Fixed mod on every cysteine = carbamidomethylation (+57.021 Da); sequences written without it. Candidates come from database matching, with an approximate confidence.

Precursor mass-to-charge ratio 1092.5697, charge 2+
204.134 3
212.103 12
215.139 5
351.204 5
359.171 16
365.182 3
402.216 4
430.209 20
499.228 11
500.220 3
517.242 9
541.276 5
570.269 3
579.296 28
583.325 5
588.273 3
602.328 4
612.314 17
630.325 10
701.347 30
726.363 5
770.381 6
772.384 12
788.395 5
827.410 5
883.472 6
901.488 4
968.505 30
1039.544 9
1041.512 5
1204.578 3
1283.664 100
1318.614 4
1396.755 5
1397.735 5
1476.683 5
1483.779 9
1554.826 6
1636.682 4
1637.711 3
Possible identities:
1. SAIPNFASIPFAPVAPEQEAK (confidence 90%)
Mods: none
Molecular formula: C101H154N24O30
Monoisotopic mass: 2183.1263 Da
Precursor mass error: -0.7 ppm
Share of listed intensity explained: 72%
Bond coverage: 7 of 20
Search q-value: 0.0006
Source protein: methylmalonyl-CoA mutase (scpA, A0ABX6ELD7)
Residues: 2-22
Ions assigned:
int. PN: 212.103
b4-H2O: 351.204
int. PNF: 359.171
int. PNFA: 430.209
int. PNFAS: 517.242
int. PFAPVA: 583.325
a6: 602.328
b6-H2O: 612.314
b6: 630.325
y6: 701.347
b8-H2O: 770.381
y7: 772.384
b8: 788.395
b9-H2O: 883.472
y9: 968.505
y10: 1039.544
y12: 1283.664
y13: 1396.755
y15: 1554.826

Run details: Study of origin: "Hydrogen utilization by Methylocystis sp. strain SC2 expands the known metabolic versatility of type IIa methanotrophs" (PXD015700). Source organism: Methylocystis hydrogenophila. The sample: strain: SC2; material: cells. Enzymatic digestion was performed using trypsin. Mass spectrometer used: Q Exactive.